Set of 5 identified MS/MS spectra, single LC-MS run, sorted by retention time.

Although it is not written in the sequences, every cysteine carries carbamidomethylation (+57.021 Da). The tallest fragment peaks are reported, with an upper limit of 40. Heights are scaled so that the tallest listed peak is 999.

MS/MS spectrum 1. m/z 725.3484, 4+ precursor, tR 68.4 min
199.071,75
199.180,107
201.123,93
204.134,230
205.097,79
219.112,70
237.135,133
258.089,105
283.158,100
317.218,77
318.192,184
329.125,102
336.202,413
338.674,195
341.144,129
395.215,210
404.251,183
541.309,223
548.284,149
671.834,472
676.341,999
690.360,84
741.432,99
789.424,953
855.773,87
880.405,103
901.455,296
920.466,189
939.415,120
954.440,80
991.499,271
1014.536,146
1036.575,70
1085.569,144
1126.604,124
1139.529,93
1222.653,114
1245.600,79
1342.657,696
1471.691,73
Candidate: HVVPDQLMAFGGSSEPCALCSLHSIGK selected as M+1 (90%)
Explained intensity: 87%; Organism: Homo sapiens
Assignments: int. SL = 201.123, y2 = 204.134, int. FG = 205.097, int. AF = 219.112, b2 = 237.135, int. PC = 258.089, y3 = 317.218, b3-H2O = 318.192, int. PCA = 329.125, b3 = 336.202, b6++ = 338.674, int. PDQ = 341.144, b7++ = 395.215, y4 = 404.251, y5 = 541.309, b5 = 548.284, y12++ = 671.834, b6 = 676.341, y7 = 741.432, b7 = 789.424, y17++ = 880.405, y8 = 901.455, b8 = 920.466, b9 = 991.499, y9 = 1014.536, y10 = 1085.569, y11 = 1245.600, y12 = 1342.657, y13 = 1471.691

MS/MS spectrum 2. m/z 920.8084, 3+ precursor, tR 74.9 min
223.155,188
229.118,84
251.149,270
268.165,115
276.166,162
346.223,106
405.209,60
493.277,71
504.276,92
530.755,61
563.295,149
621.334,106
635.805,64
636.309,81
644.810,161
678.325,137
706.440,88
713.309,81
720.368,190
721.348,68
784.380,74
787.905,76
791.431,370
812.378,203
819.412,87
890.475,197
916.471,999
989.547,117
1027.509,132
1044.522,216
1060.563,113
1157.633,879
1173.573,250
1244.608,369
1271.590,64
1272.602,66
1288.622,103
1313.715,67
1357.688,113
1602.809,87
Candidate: HLLEQVAPKGDEEGVPAVVIDMSGLR selected as M+1 (90%)
Explained intensity: 37%; Organism: Homo sapiens
Assignments: a2 = 223.155, int. ID = 229.118, b2 = 251.149, int. VAP = 268.165, b3-H2O = 346.223, b4 = 493.277, y5 = 563.295, b5 = 621.334, y6 = 678.325, y8 = 890.475, y9 = 989.547, y11 = 1157.633, y13 = 1313.715, b15 = 1602.809
Apparently also in the isolation window: QKEVNENFAIDLIAEQPVSEVETR (3+), giving y2 = 276.166, y3 = 405.209, y4 = 504.276, y8 = 916.471, y10 = 1173.573, y11 = 1244.608, b11 = 1288.622, y12 = 1357.688

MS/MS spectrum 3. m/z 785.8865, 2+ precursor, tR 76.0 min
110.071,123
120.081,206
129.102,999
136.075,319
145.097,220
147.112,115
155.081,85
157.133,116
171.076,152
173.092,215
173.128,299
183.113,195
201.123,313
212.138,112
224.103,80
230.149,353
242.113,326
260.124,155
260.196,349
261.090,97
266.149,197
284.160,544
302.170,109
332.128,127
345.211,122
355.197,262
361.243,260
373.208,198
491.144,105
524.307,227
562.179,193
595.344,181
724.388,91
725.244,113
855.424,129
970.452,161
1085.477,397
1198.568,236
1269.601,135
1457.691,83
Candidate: ISTAIDDMEAYTKL (99%)
Explained intensity: 74%; Organism: Homo sapiens
Assignments: immonium Y = 136.075, int. TA-CO = 145.097, int. TA-H2O = 155.081, int. TA = 173.092, a2 = 173.128, b2-H2O = 183.113, b2 = 201.123, int. TK-H2O = 212.138, int. TK = 230.149, int. STA-H2O = 242.113, int. STA = 260.124, y2 = 260.196, int. ME = 261.090, b3-H2O = 284.160, b3 = 302.170, int. MEA = 332.128, a4 = 345.211, b4-H2O = 355.197, y3 = 361.243, b4 = 373.208, int. DDME = 491.144, y4 = 524.307, y5 = 595.344, y6 = 724.388, y7 = 855.424, y8 = 970.452, y9 = 1085.477, y10 = 1198.568, y11 = 1269.601, y13 = 1457.691

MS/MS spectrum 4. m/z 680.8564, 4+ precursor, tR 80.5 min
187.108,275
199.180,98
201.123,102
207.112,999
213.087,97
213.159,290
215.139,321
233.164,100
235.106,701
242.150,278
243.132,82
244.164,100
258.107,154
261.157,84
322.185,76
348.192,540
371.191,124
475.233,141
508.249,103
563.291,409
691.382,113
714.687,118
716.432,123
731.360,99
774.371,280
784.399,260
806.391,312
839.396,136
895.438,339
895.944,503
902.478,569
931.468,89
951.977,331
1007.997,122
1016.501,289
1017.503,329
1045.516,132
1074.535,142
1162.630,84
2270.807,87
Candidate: SFLVLQEILESEEKGDPNKPSGFR selected as M+1 (90%)
Explained intensity: 76%; Organism: Homo sapiens
Assignments: a2 = 207.112, int. DP = 213.087, int. LV = 213.159, int. EI-CO = 215.139, int. FL-CO = 233.164, b2 = 235.106, int. LQ = 242.150, int. EI = 243.132, int. QE = 258.107, int. FL = 261.157, y2 = 322.185, b3 = 348.192, int. LQE = 371.191, y5 = 563.291, y6 = 691.382, y14++ = 774.371, y16++ = 895.438, y16++ isotope = 895.944, y8 = 902.478, y17++ = 951.977, y18-NH3++ = 1007.997, y18++ = 1016.501, y9 = 1017.503, y10 = 1074.535

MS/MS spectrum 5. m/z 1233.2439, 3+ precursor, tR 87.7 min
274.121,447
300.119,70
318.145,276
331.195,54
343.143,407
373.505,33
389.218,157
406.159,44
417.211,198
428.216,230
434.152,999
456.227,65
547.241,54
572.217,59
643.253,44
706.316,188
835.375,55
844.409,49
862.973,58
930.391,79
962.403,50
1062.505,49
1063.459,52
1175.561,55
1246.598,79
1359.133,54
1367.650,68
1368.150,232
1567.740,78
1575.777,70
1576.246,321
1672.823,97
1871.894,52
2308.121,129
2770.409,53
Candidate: CLCLPGYVPSDKPNYCTPLN(deam)TALNLEKDSDLE (85%) or something unlisted (15%)
Explained intensity: 72%; Organism: Homo sapiens
Assignments: b2 = 274.121, int. PSD = 300.119, int. PGY = 318.145, a3 = 406.159, int. PGYV = 417.211, int. PSDK = 428.216, b3 = 434.152, b4 = 547.241, y6 = 706.316, y7 = 835.375, y9 = 1062.505, y10 = 1175.561, y11 = 1246.598, y24-H2O++ = 1359.133, y24++ = 1368.150, y28-NH3++ = 1567.740, y14 = 1575.777, y28++ = 1576.246, y15 = 1672.823

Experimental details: The sample was sourced from Homo sapiens. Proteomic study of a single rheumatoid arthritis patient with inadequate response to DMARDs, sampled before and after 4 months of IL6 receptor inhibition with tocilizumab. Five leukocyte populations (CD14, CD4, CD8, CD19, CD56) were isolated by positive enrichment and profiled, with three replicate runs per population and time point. Recorded for this sample: clinical group: rheumatoid arthritis; material: CD4+ T cells; method: LC-MS/MS Q Exactive. Fragmentation | HCD.